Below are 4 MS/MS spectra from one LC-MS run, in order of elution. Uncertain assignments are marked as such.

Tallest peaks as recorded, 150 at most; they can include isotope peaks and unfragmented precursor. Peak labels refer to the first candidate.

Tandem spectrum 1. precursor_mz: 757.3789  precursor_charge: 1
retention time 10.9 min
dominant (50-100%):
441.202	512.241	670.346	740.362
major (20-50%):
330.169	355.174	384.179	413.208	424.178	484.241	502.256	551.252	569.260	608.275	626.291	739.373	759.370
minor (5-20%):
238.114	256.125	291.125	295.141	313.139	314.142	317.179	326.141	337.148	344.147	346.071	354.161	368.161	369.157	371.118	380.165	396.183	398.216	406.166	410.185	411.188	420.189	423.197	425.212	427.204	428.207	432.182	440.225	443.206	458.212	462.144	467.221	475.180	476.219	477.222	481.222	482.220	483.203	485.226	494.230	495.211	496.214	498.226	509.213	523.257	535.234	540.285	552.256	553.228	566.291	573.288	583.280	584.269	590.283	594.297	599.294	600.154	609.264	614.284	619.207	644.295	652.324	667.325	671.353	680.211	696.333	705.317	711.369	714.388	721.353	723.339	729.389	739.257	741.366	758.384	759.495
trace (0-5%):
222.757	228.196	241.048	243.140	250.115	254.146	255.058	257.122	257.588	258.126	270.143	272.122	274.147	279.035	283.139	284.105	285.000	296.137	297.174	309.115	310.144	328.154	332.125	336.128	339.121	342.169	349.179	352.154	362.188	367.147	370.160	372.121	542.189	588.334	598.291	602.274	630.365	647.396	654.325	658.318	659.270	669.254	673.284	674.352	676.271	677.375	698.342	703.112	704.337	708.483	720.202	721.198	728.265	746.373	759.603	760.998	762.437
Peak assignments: 502.256: y4+ | 573.288: y5+ +A | 670.346: y6+ +P | 256.125: b3+ +SPA | 384.179: b4+ +Q | 512.241: b5+ +Q | 484.241: y4-H2O+ | 485.226: y4-NH3+ | 367.147: b4-NH3+ | 494.230: b5-H2O+ | 495.211: b5-NH3+ | 739.373: p-H2O+ | 740.362: p-NH3+ | 328.154: internal AQQ | 425.212: internal PAQQ | 671.353: y6+ M+1 | 741.366: p-NH3+ M+1
Putative IDs:
* SPAQQQV - 0.75
* ASPQGGQI - 0.10
More than one peptide fits the precursor and some of the fragments.

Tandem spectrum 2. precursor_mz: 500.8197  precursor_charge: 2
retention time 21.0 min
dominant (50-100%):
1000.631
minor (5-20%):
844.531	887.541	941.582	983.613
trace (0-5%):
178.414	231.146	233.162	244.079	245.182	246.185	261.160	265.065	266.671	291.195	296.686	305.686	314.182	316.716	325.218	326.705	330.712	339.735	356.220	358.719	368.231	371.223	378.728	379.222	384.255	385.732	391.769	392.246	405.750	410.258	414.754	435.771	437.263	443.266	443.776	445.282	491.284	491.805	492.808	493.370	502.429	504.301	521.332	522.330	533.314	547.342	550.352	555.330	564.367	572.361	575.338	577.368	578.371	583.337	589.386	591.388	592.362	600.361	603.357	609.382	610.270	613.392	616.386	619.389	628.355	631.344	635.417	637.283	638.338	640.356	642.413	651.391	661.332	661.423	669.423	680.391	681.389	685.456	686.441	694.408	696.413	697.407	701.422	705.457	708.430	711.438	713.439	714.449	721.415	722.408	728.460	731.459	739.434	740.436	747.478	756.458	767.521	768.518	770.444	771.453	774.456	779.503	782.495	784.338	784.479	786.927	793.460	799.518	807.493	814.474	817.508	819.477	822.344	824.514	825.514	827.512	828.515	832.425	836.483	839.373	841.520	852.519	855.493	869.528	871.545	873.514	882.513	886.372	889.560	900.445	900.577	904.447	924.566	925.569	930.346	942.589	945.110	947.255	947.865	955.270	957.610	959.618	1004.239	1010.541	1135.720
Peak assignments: 245.182: y2+ +LL | 392.246: y3+ +F | 591.388: y5+ +KA | 747.478: y6+ +R | 844.531: y7+ +P | 410.258: b3+ +RPR | 609.382: b5+ +KA | 756.458: b6+ +F | 378.728: b6++ | 869.528: b7+ +L | 445.282: y4-H2O+ | 827.512: y7-NH3+ | 521.332: b4-NH3+ | 261.160: b4-NH3++ | 592.362: b5-NH3+ | 296.686: b5-NH3++ | 739.434: b6-NH3+ | 852.519: b7-NH3+ | 728.460: a6+ | 491.805: p-H2O++ | 1000.631: p+ | 246.185: y2+ M+1 | 522.330: b4-NH3+ M+1 | 740.436: b6-NH3+ M+1 | 828.515: y7-NH3+ M+1
Putative IDs:
* RPRKAFLL - 0.90
Modifications: none
Molecular formula: C47H81N15O9
Error: -9.3 ppm
Matched intensity: 61%

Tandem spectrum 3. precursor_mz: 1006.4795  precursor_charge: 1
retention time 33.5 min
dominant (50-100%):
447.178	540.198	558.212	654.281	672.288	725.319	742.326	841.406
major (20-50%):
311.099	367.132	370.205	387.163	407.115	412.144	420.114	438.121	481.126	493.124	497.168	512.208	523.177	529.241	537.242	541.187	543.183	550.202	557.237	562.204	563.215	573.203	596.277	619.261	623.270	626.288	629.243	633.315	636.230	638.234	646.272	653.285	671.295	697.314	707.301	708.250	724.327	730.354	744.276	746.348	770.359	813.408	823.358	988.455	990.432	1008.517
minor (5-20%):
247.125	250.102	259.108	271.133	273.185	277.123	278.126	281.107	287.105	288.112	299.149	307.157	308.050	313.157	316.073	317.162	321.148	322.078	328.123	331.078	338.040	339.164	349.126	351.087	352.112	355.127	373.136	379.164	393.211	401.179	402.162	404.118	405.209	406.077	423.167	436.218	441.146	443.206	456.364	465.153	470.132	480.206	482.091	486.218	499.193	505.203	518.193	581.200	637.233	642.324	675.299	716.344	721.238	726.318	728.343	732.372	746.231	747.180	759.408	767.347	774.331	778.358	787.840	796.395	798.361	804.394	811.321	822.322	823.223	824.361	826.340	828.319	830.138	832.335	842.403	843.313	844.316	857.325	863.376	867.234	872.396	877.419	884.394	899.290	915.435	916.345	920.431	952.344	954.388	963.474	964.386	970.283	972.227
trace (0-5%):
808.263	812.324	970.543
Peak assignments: 877.419: y8+ | 373.136: b3+ +EEN | 558.212: b5+ +GQ | 671.295: b6+ +I | 742.326: b7+ +A | 841.406: b8+ +V | 412.144: b4-H2O+ | 540.198: b5-H2O+ | 541.187: b5-NH3+ | 653.285: b6-H2O+ | 654.281: b6-NH3+ | 724.327: b7-H2O+ | 725.319: b7-NH3+ | 823.358: b8-H2O+ | 813.408: a8+ | 988.455: p-H2O+ | 370.205: internal GQIA | 726.318: b7-NH3+ M+1 | 824.361: b8-H2O+ M+1 | 842.403: b8+ M+1
Putative IDs:
* EENGQIAVF - 0.95
Modifications: none
Molecular formula: C44H67N11O16
Error: -4.5 ppm
Matched intensity: 29%

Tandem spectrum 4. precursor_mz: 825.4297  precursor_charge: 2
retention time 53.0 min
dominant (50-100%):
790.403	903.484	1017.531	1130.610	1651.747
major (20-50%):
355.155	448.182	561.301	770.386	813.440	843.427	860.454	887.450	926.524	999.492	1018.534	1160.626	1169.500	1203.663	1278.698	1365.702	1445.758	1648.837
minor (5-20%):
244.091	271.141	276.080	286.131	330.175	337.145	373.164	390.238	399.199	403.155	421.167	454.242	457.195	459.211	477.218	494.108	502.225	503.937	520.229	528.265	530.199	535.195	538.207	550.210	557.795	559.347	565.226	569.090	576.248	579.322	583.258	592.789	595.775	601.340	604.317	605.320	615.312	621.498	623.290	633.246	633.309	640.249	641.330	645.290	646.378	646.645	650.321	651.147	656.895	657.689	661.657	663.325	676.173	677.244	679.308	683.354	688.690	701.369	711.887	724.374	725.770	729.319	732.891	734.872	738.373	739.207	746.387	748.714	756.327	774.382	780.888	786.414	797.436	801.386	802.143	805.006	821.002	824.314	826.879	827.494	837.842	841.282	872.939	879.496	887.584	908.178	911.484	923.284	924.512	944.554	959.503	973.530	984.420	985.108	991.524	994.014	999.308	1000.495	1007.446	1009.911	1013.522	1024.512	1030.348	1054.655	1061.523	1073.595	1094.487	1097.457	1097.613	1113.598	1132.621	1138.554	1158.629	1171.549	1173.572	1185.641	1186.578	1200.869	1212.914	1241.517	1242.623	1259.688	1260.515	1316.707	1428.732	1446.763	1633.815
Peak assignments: 448.182: y3+ +NEW | 790.403: y6+ +KTL | 903.484: y7+ +I | 1017.531: y8+ +N | 1130.610: y9+ +I | 286.131: b3+ +GEV | 373.164: b4+ +S | 520.229: b5+ +F | 633.309: b6+ +I | 860.454: b8+ +NI | 1316.707: b12+ | 1445.758: b13+ +E | 645.290: y5-NH3+ | 999.492: y8-H2O+ | 1113.598: y9-NH3+ | 1259.688: y10-H2O+ | 355.155: b4-H2O+ | 502.225: b5-H2O+ | 615.312: b6-H2O+ | 843.427: b8-NH3+ | 1185.641: b11-NH3+ | 1428.732: b13-NH3+ | 605.320: a6+ | 1000.495: y8-H2O+ M+1 | 1018.534: y8+ M+1 | 1446.763: b13+ M+1
Putative IDs:
* GEVSFINIKTLNEW - 0.98
Modifications: none
Molecular formula: C76H116N18O23
Error: -0.7 ppm
Matched intensity: 30%

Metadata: The origin of the sample is Homo sapiens. Sample conditions: material: pleural effusion cells; clinical group: epithelioid malignant pleural mesothelioma; extract: HLA class I peptides (W6/32 immunoprecipitation). The samples were not digested with a protease. Measured on Bruker Daltonics timsTOF series.